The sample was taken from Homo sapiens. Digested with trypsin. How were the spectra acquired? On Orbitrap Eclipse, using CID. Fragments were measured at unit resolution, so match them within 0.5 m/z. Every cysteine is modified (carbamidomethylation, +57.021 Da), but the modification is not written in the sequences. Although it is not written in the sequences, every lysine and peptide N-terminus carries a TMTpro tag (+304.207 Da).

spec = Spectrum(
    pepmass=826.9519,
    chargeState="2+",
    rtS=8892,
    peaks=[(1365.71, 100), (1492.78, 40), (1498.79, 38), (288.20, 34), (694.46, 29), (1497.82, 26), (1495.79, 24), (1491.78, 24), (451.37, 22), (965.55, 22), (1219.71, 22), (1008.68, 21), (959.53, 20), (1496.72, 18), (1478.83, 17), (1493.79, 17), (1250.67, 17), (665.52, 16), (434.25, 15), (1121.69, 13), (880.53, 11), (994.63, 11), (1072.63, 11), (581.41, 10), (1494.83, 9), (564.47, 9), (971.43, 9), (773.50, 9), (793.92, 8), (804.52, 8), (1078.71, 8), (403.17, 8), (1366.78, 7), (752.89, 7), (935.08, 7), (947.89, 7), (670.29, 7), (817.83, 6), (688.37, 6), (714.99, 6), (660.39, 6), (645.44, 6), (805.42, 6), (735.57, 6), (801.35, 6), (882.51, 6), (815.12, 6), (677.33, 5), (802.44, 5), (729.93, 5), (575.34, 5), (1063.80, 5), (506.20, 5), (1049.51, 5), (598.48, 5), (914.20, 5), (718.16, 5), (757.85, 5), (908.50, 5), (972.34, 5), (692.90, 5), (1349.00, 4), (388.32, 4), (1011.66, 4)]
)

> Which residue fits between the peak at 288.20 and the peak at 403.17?
The two peaks differ by 114.97; this matches aspartate (D), residue mass 115.03.

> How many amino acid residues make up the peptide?
Residue count: 10.

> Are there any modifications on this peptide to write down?
No, nothing to report.

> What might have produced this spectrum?
EFLWQLEDIR [firm, 99%]

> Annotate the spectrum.
288.20: y2 | 403.17: y3 | 434.25: b1 | 581.41: b2 | 645.44: y5 | 694.46: b3 | 773.50: y6 | 880.53: b4 | 959.53: y7 | 1008.68: b5 | 1072.63: y8 | 1121.69: b6 | 1219.71: y9 | 1250.67: b7 | 1365.71: b8 | 1366.78: b8+i | 1478.83: b9

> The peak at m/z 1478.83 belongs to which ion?
The peak at m/z 1478.83 is the ion b9, which here means the first 9 residues (EFLWQLEDI), charge 1+.

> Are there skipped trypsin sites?
Zero.

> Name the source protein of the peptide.
Centrosomal protein of 112 kDa (CEP112, Q8N8E3), residues 645 to 654.

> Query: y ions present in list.
y2, y3, y5, y6, y7, y8 and y9.